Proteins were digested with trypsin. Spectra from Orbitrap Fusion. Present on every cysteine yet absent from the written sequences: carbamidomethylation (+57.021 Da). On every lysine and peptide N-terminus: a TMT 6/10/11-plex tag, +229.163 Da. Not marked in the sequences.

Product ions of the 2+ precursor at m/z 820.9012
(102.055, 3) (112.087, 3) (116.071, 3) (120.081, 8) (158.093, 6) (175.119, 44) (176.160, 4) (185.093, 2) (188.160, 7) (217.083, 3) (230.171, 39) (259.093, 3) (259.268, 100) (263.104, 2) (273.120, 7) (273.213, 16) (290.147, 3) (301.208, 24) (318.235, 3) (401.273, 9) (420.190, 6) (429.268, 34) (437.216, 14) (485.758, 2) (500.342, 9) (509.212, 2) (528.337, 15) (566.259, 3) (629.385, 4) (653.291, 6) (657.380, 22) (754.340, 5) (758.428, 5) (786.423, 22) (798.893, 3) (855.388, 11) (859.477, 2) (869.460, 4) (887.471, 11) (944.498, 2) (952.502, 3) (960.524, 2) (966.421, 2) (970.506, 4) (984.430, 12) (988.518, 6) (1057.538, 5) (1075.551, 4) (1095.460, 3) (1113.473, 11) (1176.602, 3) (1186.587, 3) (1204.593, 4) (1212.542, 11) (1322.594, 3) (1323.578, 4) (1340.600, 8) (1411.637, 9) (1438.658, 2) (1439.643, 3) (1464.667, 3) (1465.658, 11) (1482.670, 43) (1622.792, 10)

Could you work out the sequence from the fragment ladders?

The 2+ precursor ion, m/z 820.9012, has neutral mass 1639.788 Da.

The y series goes from the C-terminus, and its starting value is water plus a proton (19.018):
y1 175.119: +156.101 = R
y2 290.147: +115.028 = D
y3 437.216: +147.069 = F
y4 566.259: +129.043 = E
y5 653.291: +87.032 = S
y6 754.340: +101.049 = T
y7 855.388: +101.048 = T
y8 984.430: +129.042 = E
y9 1113.473: +129.043 = E
y10 1212.542: +99.069 = V
y11 1340.600: +128.058 = Q
Beyond the last y ion, up to the whole peptide (MH+): 300.20 = A with the terminal +229.16

The b series goes from the N-terminus, and its starting value is a proton (1.007):
b1 301.208: +300.201 = A with the terminal +229.16
b2 429.268: +128.060 = Q
b3 528.337: +99.069 = V
b4 657.380: +129.043 = E
b5 786.423: +129.043 = E
b6 887.471: +101.048 = T
b7 988.518: +101.047 = T
b8 1075.551: +87.033 = S
b9 1204.593: +129.042 = E
Between the last b ion and the whole peptide (MH+ - H2O): 418.19 = a gap (residues unknown)

The peptide in the match is AQVEETTSEFDR, at 1639.789 Da by calculation.

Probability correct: 99%
Fragment ions: imm. E = 102.055, imm. R-NH3 = 112.087, imm. F = 120.081, y1-NH3 = 158.093, y1 = 175.119, internal-SE = 217.083, intact tag = 230.171, internal-EE = 259.093, internal-FD = 263.104, y2-NH3 = 273.120, a1 = 273.213, y2 = 290.147, b1 = 301.208, a2 = 401.273, y3-NH3 = 420.190, b2 = 429.268, y3 = 437.216, a3 = 500.342, b3 = 528.337, y4 = 566.259, a4 = 629.385, y5 = 653.291, b4 = 657.380, y6 = 754.340, a5 = 758.428, b5 = 786.423, y7 = 855.388, a6 = 859.477, b6-H2O = 869.460, b6 = 887.471, a7 = 960.524, y8-H2O = 966.421, b7-H2O = 970.506, y8 = 984.430, b7 = 988.518, b8-H2O = 1057.538, b8 = 1075.551, y9-H2O = 1095.460, y9 = 1113.473, a9 = 1176.602, b9-H2O = 1186.587, b9 = 1204.593, y10 = 1212.542, y11-H2O = 1322.594, y11-NH3 = 1323.578, y11 = 1340.600